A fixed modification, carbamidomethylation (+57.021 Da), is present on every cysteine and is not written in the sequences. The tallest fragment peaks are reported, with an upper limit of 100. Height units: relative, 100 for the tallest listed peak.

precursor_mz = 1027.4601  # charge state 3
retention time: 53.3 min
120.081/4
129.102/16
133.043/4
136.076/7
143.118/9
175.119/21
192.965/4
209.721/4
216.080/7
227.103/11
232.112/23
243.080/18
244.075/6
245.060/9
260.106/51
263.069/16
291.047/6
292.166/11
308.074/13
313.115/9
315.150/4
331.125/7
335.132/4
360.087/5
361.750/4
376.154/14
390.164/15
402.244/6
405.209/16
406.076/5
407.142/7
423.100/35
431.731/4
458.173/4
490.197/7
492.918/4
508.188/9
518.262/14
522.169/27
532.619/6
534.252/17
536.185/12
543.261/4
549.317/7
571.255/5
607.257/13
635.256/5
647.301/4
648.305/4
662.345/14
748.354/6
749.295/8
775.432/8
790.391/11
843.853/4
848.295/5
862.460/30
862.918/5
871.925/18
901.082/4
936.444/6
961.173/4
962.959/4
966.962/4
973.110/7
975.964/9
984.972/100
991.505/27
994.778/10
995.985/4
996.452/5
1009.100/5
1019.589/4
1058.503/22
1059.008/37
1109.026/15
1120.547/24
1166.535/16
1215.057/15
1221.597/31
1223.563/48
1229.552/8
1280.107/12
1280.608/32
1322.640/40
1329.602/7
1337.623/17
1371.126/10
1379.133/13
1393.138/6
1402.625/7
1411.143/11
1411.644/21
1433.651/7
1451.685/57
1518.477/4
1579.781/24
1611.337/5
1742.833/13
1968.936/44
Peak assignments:
175.12: y1
405.21: y3
534.25: y4
662.35: y5
775.43: y6
862.46: y7
431.73: y7++
991.51: y8
1120.55: y9
1221.60: y10
1322.64: y11
1451.69: y12
1579.78: y13
790.39: y13++
1742.83: y14
871.93: y14++
936.44: y15++
1968.94: y16
984.97: y16++
1058.50: y17++
1109.03: y18++
1166.54: y19++
1223.56: y20++
1280.11: y21++
1337.62: y22++
1411.14: y23++
260.11: b2
407.14: b3
522.17: b4
635.26: b5
749.30: b6
862.92: y14-H2O++
975.96: y16-H2O++
1215.06: y20-NH3++
1379.13: y23-CH4SO++
1402.63: y23-NH3++
458.17: b4-CH4SO
571.26: b5-CH4SO
232.11: a2
607.26: a5
227.10: internal PE
263.07: internal M[+15.9949]D
292.17: internal YK
308.07: internal CM[+15.9949]
313.12: internal NDT-H2O
331.13: internal NDT
376.15: internal M[+15.9949]DL
390.16: internal PEY
423.10: internal CM[+15.9949]D
490.20: internal M[+15.9949]DLN
518.26: internal PEYK
536.19: internal CM[+15.9949]DL
647.30: internal PEYKE
748.35: internal PEYKET
120.08: imm(F)
133.04: imm(C(cam))
136.08: imm(Y)
1059.01: y17++ M+1
1280.61: y21++ M+1
1411.64: y23++ M+1
Potential peptides:
* VCM[+15.9949]DLNDTFPEYKETTEESIKETER	0.99
Molecular formula: C129H202N32O51S2; Calculated mass: 3079.3638 Da; Mass error: -1.7 ppm; Matched intensity: 82%; Protein: Guanine deaminase (GDA, Q9Y2T3); Residues: 169-193; Protein's organism: Homo sapiens; Order taken from the database: V1-C2, T23-E24

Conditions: Sample from Homo sapiens. Sample details: clinical group: histologically normal; time: fetal; material: gut; extract: basic reversed-phase peptide fractionation; method: basic reversed-phase fractionation, LTQ Orbitrap Elite; fraction: 03. Protein digestion was performed with trypsin. The fragments were produced by HCD.